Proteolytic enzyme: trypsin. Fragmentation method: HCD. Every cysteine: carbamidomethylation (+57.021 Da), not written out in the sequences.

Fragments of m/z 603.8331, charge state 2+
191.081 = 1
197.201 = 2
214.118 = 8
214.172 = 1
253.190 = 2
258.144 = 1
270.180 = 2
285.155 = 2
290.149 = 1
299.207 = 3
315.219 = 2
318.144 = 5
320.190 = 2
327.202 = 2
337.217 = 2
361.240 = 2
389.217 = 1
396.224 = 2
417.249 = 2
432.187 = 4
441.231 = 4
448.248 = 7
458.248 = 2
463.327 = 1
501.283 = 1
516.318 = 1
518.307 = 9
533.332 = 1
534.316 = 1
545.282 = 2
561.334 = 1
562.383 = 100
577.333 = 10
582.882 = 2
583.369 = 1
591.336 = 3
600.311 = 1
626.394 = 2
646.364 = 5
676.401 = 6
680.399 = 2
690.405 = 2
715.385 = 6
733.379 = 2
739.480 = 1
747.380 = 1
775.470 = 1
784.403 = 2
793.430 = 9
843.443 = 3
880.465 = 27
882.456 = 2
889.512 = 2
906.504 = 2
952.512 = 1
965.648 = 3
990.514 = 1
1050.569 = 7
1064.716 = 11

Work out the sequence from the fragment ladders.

Precursor m/z 603.8331, charge 2+, neutral mass 1205.652 Da.

y ladder, read from the C-terminal end, beginning with water plus a proton (19.018):
y ion 518.307: +499.289 = a gap of unknown composition
y ion 646.364: +128.057 = Q
y ion 793.430: +147.066 = F
y ion 880.465: +87.035 = S
y ion 1050.569: +170.104 = a gap (could be A + V, or G + L/I, in either order)
MH+ exceeds the last y ion by 156.09, corresponding to a gap (could be R, or G + V, in either order)

b series, N-terminal residue first, counted from a proton (1.007):
b2 214.118: +213.111 = a gap (could be G + R, or N + V, in either order)
b3 327.202: +113.084 = L/I

Across the two ladders, b 214.118 to the complement of y 1050.569: 57.02 = G

Result: [gap 156.09]GLSFQ[gap 499.289], incomplete where a mass is shown. Each L may be isoleucine.

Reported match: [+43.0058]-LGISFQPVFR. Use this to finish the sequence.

[+43.0058]-L accounts for the 156.09 gap (calc. 156.090).
PVFR accounts for the 499.289 gap (calc. 499.291).
Its calculated mass is 1205.656 Da, and the precursor gives 1205.652.

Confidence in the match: 99%
Explained peaks: 214.118 b2; 258.144 int(GIS); 299.207 a3; 327.202 b3; 396.224 b4-H2O; 501.283 y4-NH3; 518.307 y4; 646.364 y5; 793.430 y6; 880.465 y7; 1050.569 y9